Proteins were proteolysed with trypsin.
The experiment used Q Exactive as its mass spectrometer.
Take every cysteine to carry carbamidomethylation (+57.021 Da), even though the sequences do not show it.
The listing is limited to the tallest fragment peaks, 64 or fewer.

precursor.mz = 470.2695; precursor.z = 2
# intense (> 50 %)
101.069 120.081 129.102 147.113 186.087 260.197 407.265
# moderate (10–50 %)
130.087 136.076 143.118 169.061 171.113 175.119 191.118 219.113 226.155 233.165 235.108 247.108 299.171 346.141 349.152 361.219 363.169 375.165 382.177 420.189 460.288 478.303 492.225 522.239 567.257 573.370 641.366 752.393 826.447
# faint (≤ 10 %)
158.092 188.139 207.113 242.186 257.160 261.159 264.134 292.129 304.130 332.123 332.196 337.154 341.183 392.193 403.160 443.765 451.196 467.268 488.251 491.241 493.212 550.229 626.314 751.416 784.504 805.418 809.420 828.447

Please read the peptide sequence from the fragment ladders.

A precursor at m/z 470.2695 with charge 2+ means a neutral mass of 938.524 Da.

Reading the y ions from the C-terminus, with water plus a proton (19.018) as the start:
y1 147.113: +128.095 = K
y2 260.197: +113.084 = L/I
y3 407.265: +147.068 = F
y4 478.303: +71.038 = A
y5 641.366: +163.063 = Y
y7 826.447: +185.081 = a mass that would fit A + N, or G + Q
Intact peptide (MH+) less the final y ion: 113.08 = L/I

b ladder as read from the N-terminus, with a proton (1.007) as the base:
b2 171.113: +170.106 = a mass that would fit A + V, or G + L/I
b3 299.171: +128.058 = Q

From b 171.113, y 826.447 and the neutral mass: 57.02 = G

Peptide matched to the spectrum: LGQYAFLK, computed mass 938.523 Da. The steps do not tell L from I, so the letters chosen there are not shown by the ladders.

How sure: secure
Peak labels:
- 120.081: imm. F
- 129.102: y1-H2O
- 130.087: y1-NH3
- 136.076: imm. Y
- 143.118: a2
- 147.113: y1
- 158.092: internal-GQ-CO
- 171.113: b2
- 186.087: internal-GQ
- 191.118: internal-AF-CO
- 207.113: internal-YA-CO
- 219.113: internal-AF
- 233.165: internal-FL-CO
- 235.108: internal-YA
- 242.186: y2-H2O
- 260.197: y2
- 261.159: internal-FL
- 264.134: internal-QY-CO
- 292.129: internal-QY
- 299.171: b3
- 332.196: internal-AFL
- 349.152: internal-GQY
- 363.169: internal-QYA
- 382.177: internal-YAF
- 407.265: y3
- 420.189: internal-GQYA
- 478.303: y4
- 641.366: y5
- 752.393: y6-NH3
- 809.420: y7-NH3
- 826.447: y7
Probably mixed in: LGDPKDPLLVSVR/3 at m/z 470.28, with y1 175.119, y3 361.219, y4 460.288, y5 573.370, b6 626.314